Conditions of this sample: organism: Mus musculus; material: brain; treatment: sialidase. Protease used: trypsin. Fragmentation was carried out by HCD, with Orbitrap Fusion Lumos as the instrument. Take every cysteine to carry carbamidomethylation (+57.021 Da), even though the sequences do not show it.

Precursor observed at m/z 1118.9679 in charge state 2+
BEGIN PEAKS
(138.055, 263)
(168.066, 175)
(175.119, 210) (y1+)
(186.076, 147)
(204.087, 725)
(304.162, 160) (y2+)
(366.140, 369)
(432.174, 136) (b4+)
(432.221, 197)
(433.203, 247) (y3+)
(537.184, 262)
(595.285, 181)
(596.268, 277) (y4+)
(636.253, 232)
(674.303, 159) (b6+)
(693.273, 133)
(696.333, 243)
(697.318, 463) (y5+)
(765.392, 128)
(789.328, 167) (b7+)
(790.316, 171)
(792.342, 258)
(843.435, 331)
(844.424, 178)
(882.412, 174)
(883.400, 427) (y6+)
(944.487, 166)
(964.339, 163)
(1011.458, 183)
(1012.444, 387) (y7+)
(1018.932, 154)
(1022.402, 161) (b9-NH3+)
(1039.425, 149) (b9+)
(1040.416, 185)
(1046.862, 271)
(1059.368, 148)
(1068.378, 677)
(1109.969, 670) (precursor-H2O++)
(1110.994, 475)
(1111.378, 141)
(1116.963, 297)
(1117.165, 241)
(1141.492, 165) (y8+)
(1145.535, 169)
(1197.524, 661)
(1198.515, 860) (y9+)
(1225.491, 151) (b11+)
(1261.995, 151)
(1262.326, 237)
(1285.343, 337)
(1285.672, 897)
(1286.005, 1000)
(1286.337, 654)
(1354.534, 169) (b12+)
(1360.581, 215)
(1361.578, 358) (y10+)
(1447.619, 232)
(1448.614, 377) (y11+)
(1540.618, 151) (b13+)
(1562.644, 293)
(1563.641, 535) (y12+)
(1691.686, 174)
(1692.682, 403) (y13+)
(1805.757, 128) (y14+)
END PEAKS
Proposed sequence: TTNDLEDSYGQ[+0.9840]EWTYEQ[+0.9840]R
Probability: 95%
PTMs: deamidation on Q11 and deamidation on Q17
Monoisotopic mass: 2235.9080 Da
Share of listed intensity explained: 36%
Bond coverage: 14 of 17
Protein's organism: Mus musculus
Observed mass: 2235.921 Da